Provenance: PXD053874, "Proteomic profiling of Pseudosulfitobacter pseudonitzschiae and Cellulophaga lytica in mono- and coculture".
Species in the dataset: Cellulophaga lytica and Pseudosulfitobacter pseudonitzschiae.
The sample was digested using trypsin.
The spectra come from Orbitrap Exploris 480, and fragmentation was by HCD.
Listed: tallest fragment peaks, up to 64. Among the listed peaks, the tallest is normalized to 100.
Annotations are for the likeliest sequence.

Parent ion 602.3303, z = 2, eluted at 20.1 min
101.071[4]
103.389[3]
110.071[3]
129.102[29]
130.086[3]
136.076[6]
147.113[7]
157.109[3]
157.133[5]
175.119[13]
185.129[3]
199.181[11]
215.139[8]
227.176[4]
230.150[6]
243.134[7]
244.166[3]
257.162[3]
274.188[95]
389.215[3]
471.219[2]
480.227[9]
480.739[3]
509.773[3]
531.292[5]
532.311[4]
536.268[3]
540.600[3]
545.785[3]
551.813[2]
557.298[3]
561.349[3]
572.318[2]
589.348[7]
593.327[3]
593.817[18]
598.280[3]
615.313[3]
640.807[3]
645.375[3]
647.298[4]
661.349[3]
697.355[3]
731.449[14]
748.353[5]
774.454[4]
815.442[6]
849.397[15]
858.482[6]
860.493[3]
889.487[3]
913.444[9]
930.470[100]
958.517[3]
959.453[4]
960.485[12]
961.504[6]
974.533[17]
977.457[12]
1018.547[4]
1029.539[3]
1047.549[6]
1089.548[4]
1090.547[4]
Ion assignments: 175.12 (y1), 274.19 (y2), 389.22 (y3), 615.31 (y5), 1047.55 (y9), 589.35 (b5), 815.44 (b7), 930.47 (b8), 1029.54 (b9), 157.11 (y1-H2O), 257.16 (y2-NH3), 598.28 (y5-NH3), 572.32 (b5-NH3), 913.44 (b8-NH3), 561.35 (a5), 593.33 (parent-H2O++), 593.82 (parent-NH3++), 136.08 (Y immonium)
Proposed peptide: RGYVIPEDVR
Confidence: 99%
PTMs: none
Error: +4.4 ppm
Explained intensity: 51%
Bond coverage: 5 of 9
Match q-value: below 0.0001
Neutral mass: 1202.646 Da